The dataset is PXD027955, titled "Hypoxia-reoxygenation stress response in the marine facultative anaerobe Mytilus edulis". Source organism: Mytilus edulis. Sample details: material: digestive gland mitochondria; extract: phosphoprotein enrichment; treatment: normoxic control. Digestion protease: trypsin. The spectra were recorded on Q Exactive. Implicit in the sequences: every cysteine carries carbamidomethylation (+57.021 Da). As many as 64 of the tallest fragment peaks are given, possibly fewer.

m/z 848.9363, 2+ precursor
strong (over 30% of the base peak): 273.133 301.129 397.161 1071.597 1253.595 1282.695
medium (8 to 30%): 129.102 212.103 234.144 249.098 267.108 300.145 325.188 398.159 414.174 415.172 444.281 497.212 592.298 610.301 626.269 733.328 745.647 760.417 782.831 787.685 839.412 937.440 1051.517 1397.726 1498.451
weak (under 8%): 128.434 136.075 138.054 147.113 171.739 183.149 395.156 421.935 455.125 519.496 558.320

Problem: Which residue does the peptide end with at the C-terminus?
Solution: It is lysine (K).

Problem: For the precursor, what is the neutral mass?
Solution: The calculation (m/z − 1.00728) × 2 returns 1695.858 Da.

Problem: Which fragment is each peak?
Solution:
  129.102 y1-H2O
  136.075 immonium Y
  147.113 y1
  212.103 int(NP)
  234.144 y2
  273.133 a2
  301.129 b2
  325.188 int(NPI)
  397.161 b3-H2O
  415.172 b3
  444.281 y4
  558.320 y5
  626.269 b5
  760.417 y7
  937.440 b8
  1071.597 y10
  1253.595 b11
  1282.695 y12

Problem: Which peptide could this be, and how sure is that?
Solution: HYNPNPTLTTNPISK (prob. 99%)

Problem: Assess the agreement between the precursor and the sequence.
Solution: Since the calculated m/z is 848.9363, the error works out to 0.0 ppm.

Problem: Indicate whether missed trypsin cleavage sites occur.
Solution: Missed cleavages: none.